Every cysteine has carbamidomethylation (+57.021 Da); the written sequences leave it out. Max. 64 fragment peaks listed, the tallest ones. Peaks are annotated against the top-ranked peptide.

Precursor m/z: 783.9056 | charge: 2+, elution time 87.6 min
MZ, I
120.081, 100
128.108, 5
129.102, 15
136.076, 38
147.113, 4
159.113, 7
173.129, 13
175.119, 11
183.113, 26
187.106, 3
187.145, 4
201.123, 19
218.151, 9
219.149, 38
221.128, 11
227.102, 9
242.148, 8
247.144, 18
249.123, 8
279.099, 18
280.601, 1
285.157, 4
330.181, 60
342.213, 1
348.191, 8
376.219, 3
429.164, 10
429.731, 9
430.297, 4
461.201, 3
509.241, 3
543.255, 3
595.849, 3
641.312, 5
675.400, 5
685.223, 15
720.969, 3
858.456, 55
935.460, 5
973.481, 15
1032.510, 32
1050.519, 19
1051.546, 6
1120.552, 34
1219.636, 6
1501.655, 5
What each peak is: 147.113 y1 +K | 218.151 y2 +A | 430.297 y4 +LV | 858.456 y8 | 429.731 y8 2+ | 973.481 y9 +D | 1120.552 y10 +F | 1219.636 y11 +V | 201.123 b2 +VT | 348.191 b3 +F | 935.460 b8 | 129.102 y1-H2O | 183.113 b2-H2O | 330.181 b3-H2O | 173.129 a2 | 219.149 internal FV-CO | 221.128 internal TF-CO | 227.102 internal PE | 247.144 internal FV | 249.123 internal TF | 429.164 internal DPES | 509.241 internal FVFD | 641.312 internal PESDLV | 120.081 F immonium
Best candidate: VTFVFDPESDLVAK
Est. probability: 99%
Mods: none
Monoisotopic mass: 1565.7977 Da
Bond coverage: 9 of 13
Precursor neutral mass: 1565.797 Da
Order taken from the database: V1-T2, P7-E8, S9-D10, L11-V12

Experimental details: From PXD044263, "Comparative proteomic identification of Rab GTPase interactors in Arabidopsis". Material from Arabidopsis thaliana was analysed. Sample details: strain: Col-0; material: roots; treatment: naphthyl acetic acid; dose: 5 µM; time: 3 days after treatment (17 days growth); medium: 0.3x Murashige and Skoog, 1% sucrose, liquid; extract: anti-GFP co-immunoprecipitation of crosslinked microsomes. Proteins were proteolysed with trypsin. Source instrument: Q Exactive.